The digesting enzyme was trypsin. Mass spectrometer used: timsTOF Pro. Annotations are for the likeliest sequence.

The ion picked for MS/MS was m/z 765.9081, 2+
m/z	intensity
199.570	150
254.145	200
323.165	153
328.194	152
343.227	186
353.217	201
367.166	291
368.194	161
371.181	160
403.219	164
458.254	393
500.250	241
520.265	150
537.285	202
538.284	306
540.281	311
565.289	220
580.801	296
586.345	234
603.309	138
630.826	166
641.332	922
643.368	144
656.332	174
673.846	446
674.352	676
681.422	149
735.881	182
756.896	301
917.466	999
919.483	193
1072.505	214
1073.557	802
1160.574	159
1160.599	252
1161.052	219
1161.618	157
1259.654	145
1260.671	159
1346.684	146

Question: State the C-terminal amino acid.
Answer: Residue: lysine (K).

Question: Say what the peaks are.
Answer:
403.219 → y3 +QQK
540.281 → y4 +H
641.332 → y5 +T
917.466 → y7 +YL
1073.557 → y9 +GV
537.285 → y9^2
1160.599 → y10 +S
580.801 → y10^2
1259.654 → y11 +V
1346.684 → y12 +S
673.846 → y12^2
458.254 → b5
254.145 → b3-H2O
353.217 → b4-H2O
756.896 → precursor-H2O^2
367.166 → internal-THQ
674.352 → y12^2 M+1

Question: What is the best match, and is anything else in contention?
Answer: ALSVSGVYLTHQQK
Probability: 0.99